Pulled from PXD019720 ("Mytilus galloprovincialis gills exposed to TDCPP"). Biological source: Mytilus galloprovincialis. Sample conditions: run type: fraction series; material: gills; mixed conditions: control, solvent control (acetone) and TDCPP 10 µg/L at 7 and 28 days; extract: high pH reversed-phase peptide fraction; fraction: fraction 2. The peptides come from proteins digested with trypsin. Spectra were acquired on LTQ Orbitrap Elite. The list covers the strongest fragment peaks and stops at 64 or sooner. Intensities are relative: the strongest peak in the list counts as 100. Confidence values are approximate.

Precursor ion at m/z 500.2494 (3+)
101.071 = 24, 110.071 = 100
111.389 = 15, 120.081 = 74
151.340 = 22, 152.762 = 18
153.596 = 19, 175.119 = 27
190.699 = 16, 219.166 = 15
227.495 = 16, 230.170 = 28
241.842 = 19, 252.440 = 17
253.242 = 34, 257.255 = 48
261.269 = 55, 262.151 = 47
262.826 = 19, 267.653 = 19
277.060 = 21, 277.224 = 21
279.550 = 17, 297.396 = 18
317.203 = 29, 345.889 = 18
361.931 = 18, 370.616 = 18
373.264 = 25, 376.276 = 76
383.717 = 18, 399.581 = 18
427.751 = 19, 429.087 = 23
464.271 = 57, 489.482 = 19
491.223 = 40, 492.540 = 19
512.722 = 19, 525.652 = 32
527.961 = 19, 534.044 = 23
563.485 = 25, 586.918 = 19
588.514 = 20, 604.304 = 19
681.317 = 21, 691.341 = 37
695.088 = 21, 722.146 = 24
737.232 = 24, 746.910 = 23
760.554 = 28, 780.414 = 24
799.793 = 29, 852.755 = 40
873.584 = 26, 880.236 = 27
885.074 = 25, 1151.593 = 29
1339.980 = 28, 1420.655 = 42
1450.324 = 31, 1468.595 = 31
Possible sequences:
* (tmt)-SFQDTSLNDSR (prob. 99%)
Modifications: a TMT 6/10/11-plex tag on the N-terminus | Formula: C59[13C]4H100N17[15N]O24 | Explained intensity: 21% | Source protein: Plastin-3 (MGAL_10B016256, A0A8B6C763) | Protein positions: 532-542 | Organism: Mytilus galloprovincialis | Observed mass: 1497.726 Da
Ion assignments:
* 120.081 = Imm-F
* 464.271 = b2
* 262.151 = y2
* 491.223 = y4
* 691.341 = y6
* 317.203 = b1
* 230.170 = cleaved tag
* 175.119 = y1
* 101.071 = Imm-Q
* 604.304 = y5